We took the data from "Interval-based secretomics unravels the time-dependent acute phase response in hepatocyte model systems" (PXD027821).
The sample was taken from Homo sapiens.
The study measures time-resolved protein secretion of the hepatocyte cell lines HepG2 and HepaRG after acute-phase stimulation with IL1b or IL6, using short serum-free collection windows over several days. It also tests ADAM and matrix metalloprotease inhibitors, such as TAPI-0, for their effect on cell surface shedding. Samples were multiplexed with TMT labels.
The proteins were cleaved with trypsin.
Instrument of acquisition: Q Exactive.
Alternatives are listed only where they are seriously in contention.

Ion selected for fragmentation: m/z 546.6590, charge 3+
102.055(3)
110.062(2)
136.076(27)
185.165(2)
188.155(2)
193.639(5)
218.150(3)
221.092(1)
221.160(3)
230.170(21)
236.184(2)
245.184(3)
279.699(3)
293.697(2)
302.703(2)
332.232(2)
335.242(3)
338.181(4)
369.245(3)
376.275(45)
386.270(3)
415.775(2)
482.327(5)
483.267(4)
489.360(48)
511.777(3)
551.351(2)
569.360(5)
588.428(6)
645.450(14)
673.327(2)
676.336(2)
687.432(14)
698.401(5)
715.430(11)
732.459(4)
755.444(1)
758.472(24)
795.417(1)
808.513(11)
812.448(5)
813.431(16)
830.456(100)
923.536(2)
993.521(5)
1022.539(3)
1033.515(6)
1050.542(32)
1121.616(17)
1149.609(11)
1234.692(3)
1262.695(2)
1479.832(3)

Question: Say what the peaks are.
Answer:
y1 +K(tmt) 376.275
y2 +L 489.360
y2++ 245.184
y3 +V 588.428
y4 +G 645.450
y5 +Y 808.513
y6 +D 923.536
b1 +(tmt)-R 386.270
b1++ 193.639
b3++ +LS 293.697
b4 +E 715.430
b5 +D 830.456
b6 +Y 993.521
b7 +G 1050.542
b8 +V 1149.609
b9 +L 1262.695
y9-H2O 1234.692
b2-NH3 482.327
b3-NH3 569.360
b4-NH3 698.401
b5-H2O 812.448
b5-NH3 813.431
b7-NH3 1033.515
a4 687.432
a8 1121.616
internal YG 221.092
imm. E 102.055
imm. Y 136.076
intact tag 230.170

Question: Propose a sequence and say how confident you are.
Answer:
1. (tmt)-RLSEDYGVLK(tmt) - 99%

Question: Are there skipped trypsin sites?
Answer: 1, located after R1.

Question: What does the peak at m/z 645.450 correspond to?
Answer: The signal at m/z 645.450 corresponds to y4, namely the last 4 residues (GVLK), charge 1+.

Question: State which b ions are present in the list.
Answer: b1, b3, b4, b5, b6, b7, b8 and b9.